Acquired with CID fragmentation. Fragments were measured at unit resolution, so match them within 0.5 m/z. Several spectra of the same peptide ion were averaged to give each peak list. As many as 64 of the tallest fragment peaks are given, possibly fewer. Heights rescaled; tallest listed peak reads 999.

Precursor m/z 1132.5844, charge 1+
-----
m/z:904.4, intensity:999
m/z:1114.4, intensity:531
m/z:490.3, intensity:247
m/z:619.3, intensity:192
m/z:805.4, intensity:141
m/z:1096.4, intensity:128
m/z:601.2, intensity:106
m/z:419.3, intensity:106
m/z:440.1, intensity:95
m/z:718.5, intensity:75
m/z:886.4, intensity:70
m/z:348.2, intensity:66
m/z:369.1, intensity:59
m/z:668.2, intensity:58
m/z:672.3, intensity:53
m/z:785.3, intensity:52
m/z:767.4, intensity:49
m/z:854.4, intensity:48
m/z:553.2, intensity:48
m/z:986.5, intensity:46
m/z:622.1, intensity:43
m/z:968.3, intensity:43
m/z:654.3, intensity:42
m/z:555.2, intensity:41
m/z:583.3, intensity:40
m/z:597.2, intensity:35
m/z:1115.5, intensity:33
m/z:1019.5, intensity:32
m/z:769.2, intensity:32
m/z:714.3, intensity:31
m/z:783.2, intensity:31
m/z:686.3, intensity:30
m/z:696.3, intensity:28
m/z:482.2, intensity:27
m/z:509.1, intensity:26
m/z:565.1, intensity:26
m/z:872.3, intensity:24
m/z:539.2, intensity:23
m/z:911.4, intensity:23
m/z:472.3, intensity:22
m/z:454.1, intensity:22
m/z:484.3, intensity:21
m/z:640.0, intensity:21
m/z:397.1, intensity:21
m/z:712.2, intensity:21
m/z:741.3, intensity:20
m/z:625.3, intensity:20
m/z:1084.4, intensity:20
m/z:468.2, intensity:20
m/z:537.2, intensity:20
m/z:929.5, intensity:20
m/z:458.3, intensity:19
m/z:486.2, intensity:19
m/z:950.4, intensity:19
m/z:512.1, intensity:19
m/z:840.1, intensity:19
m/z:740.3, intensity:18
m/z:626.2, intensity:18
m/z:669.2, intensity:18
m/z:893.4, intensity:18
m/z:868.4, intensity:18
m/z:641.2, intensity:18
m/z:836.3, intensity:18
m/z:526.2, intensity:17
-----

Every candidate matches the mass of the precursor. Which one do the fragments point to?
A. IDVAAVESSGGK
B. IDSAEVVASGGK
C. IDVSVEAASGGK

Best fit: C

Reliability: 0.99
Annotation: 419.3 = y5+, 490.3 = y6+, 619.3 = y7+, 805.4 = y9+, 904.4 = y10+, 601.2 = y7-H2O+, 767.4 = b8-H2O+, 854.4 = b9-H2O+, 1114.4 = prec-H2O+